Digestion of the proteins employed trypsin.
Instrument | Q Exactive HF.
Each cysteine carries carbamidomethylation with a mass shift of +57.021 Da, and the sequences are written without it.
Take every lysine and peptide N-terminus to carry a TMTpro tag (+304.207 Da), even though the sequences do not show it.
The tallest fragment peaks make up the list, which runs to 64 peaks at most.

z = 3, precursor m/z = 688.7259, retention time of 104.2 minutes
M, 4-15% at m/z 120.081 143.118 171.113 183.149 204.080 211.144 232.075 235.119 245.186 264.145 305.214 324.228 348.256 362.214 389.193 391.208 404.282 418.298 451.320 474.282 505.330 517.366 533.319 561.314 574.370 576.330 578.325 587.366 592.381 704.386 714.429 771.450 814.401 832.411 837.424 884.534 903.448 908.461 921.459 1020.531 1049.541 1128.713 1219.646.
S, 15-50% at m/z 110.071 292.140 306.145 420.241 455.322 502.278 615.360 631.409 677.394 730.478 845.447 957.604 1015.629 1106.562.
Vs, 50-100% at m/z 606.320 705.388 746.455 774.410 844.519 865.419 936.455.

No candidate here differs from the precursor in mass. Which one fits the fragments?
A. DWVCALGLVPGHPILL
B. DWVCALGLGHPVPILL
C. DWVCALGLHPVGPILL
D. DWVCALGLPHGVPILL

DWVCALGLVPGHPILL, listed as A.

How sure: near certain, 99%
Assignments: b3 705.388 | b5 936.455 | b2 606.320 | y7 746.455 | b4 865.419 | b7 1106.562 | H immonium 110.071 | PGH internal 292.140 | PGHPIL internal 615.360 | b1 420.241 | a3 677.394 | PGHPI internal 502.278 | y10 1015.629 | y4 455.322 | PI internal 211.144 | b6 1049.541 | PI-CO internal 183.149 | a5 908.461 | VPGH internal 391.208 | PIL internal 324.228 | a2 578.325 | y2 245.186 | whole tag 305.214 | a4 837.424 | CA internal 232.075 | PGHP internal 389.193 | y5 592.381 | CA-CO internal 204.080 | LG internal 171.113 | HP internal 235.119 | LG-CO internal 143.118 | b8 1219.646 | y11 1128.713